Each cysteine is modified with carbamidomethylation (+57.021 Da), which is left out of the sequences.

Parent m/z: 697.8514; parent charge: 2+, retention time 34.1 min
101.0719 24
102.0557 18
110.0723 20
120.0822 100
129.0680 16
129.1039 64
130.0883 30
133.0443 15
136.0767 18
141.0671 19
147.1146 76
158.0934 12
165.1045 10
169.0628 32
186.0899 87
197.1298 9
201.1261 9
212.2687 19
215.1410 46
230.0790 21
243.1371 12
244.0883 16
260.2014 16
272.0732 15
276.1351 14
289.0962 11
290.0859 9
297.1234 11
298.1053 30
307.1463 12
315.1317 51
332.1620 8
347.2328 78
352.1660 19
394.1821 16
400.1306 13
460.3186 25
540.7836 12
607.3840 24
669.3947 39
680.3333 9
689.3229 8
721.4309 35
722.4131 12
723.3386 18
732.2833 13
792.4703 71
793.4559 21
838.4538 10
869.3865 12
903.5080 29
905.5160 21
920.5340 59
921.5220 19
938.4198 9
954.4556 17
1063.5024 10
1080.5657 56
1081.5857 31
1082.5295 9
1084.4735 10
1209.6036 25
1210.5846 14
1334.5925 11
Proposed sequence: ANECQANFISIK
ID confidence: 0.99
Mods: only the fixed ones | Error: +15.9 ppm | Bond coverage: 10 of 11 | From protein: Transitional endoplasmic reticulum ATPase (VCP, P55072) | Residues the ladder does not order: A1-N2
Identified fragments: [(120.0822, "immonium F"), (186.0899, "b2"), (347.2328, "y3"), (147.1146, "y1"), (792.4703, "y7"), (129.1039, "y1-18"), (920.5340, "y8"), (1080.5657, "y9"), (315.1317, "b3"), (721.4309, "y6"), (169.0628, "b2-17"), (130.0883, "y1-17"), (298.1053, "b3-17"), (903.5080, "y8-17"), (1209.6036, "y10"), (460.3186, "y4"), (101.0719, "immonium Q"), (607.3840, "y5"), (102.0557, "immonium E"), (260.2014, "y2"), (272.0732, "internal EC-18"), (133.0443, "immonium C(cam)"), (158.0934, "a2"), (540.7836, "y9(2+)"), (297.1234, "b3-18"), (290.0859, "internal EC"), (201.1261, "internal IS")]

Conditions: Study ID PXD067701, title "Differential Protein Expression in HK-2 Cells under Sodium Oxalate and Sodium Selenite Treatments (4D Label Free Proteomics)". Species sampled: Homo sapiens. The sample: strain: HK-2; material: cells; treatment: sodium oxalate. Peptides were generated by digestion with trypsin. Run on Q Exactive, fragmented with HCD.